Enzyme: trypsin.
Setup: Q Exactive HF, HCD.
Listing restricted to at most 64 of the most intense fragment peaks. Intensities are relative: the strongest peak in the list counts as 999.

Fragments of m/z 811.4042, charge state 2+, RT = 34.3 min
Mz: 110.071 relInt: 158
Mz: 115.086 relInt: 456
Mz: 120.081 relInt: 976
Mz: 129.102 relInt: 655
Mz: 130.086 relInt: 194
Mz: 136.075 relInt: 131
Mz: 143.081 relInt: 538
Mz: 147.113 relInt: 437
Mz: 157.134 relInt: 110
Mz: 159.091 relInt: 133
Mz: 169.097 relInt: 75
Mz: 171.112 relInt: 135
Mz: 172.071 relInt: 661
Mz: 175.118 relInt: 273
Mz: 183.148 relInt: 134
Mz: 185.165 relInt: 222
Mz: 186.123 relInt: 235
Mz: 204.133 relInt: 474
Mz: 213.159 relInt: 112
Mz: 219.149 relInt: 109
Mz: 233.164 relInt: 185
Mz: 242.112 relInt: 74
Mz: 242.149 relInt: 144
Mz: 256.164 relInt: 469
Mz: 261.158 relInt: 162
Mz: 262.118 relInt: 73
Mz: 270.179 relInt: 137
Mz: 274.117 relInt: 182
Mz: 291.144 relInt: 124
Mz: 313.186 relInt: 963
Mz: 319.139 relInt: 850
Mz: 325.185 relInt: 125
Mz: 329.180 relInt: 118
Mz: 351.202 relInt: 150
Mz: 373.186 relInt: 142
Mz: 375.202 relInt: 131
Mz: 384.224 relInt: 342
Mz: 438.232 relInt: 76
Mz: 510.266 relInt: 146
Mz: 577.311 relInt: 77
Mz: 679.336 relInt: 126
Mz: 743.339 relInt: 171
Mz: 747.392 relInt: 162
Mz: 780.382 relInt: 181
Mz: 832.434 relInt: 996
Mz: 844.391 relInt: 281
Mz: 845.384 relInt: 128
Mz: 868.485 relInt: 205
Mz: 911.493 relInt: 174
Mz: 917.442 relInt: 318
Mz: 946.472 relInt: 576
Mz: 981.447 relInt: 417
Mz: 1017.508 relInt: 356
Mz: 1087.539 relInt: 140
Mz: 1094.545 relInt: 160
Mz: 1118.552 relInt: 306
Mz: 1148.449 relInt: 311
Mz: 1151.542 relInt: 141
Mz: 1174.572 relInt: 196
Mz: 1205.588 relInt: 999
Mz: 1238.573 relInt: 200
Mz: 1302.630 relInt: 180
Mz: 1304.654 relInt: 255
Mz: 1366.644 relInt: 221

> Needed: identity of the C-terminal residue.
Lysine (K).

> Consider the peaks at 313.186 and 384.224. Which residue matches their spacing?
Observed 71.038, residue mass 71.037, matched to alanine (A).

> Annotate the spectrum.
y1: 147.113
y2: 204.133
y3: 351.202
y4: 438.232
y7: 743.339
y8: 844.391
y9: 981.447
y10: 1094.545
y11: 1151.542
y12: 1238.573
y14: 1366.644
b1: 143.081
b2: 256.164
b3: 313.186
b4: 384.224
y1-18: 129.102
y1-17: 130.086
y2-18: 186.123
y7-64: 679.336
y8-64: 780.382
y9-64: 917.442
b6-18: 510.266
a1: 115.086
int IGA: 242.149
int IGAS: 329.180
immonium H: 110.071
immonium F: 120.081

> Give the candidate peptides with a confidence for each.
#1 (+43.01)-VIGASGIHTGTM(+15.99)SFGK (90%)